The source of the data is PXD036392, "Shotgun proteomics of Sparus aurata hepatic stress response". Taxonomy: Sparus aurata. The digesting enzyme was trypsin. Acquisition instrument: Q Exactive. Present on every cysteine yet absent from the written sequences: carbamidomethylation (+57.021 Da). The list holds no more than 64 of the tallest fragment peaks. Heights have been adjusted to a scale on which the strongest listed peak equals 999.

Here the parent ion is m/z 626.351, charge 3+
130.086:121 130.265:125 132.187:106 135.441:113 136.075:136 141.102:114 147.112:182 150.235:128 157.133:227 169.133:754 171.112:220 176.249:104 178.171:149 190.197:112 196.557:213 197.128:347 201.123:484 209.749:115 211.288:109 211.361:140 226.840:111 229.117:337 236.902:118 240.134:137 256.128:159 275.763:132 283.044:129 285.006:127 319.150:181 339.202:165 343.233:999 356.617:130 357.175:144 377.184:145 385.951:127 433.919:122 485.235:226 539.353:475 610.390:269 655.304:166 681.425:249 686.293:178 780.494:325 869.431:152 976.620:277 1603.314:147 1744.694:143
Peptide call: VEPASTQSTPVVAAPVPVK
Match probability: 0.90
Modifications: none
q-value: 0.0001
Protein match: Ribosome binding protein 1a (RRBP1, A0A671YV38)
Location: 166-184
Organism: Sparus aurata
Residues the ladder does not order: V1-E2, P3-T9, P10-V11, P15-V16, P17-V18
Fragment matches:
- 147.112: y1
- 343.233: y3
- 539.353: y5
- 610.390: y6
- 681.425: y7
- 780.494: y8
- 976.620: y10
- 229.117: b2
- 130.086: y1-17
- 201.123: a2
- 240.134: internal AAP
- 256.128: internal PAS
- 339.202: internal VAAP
- 357.175: internal PAST
- 485.235: internal PASTQ